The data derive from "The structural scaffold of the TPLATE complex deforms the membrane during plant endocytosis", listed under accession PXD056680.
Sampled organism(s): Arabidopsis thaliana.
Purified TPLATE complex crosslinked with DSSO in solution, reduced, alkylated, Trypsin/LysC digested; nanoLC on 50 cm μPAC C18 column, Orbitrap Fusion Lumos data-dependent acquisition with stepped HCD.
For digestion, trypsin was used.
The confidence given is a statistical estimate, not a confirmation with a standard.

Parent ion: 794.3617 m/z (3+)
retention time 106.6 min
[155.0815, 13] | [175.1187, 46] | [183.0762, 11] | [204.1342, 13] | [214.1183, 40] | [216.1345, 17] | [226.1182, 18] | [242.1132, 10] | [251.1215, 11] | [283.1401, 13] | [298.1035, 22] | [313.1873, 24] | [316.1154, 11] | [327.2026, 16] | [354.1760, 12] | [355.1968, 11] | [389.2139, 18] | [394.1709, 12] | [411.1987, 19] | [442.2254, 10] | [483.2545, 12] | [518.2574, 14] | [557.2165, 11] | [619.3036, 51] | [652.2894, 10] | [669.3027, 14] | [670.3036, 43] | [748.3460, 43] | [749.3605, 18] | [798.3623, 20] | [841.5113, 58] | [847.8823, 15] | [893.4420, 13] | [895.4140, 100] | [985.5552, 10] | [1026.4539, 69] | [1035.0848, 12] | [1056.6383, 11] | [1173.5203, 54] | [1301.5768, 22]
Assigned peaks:
175.1187,y1 +R
389.2139,y3 +VD
518.2574,y4 +E
619.3036,y5 +T
748.3460,y6 +E
895.4140,y7 +F
1026.4539,y8 +M
1173.5203,y9 +F
1301.5768,y10 +Q
316.1154,b3 +EAD
557.2165,b6 +PSG
670.3036,b7 +I
798.3623,b8 +Q
251.1215,y4-17^2+
847.8823,y14-17^2+
183.0762,b2-18
298.1035,b3-18
652.2894,b7-18
155.0815,internal GP
226.1182,internal PQ
242.1132,internal PSG
283.1401,internal QGP
354.1760,internal PQQ
355.1968,internal PSGI
411.1987,internal QGPQ
483.2545,internal PSGIQ
Shortlist:
  EADPSGIQGPQQFMFETEVDR - very strong, 99%
Calculated monoisotopic mass: 2380.0641 Da
Mass error: -0.4 ppm
Share of listed intensity explained: 72%
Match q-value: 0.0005
Residues whose order the peaks leave open: E1-D3, P4-G6, G9-Q11, V19-D20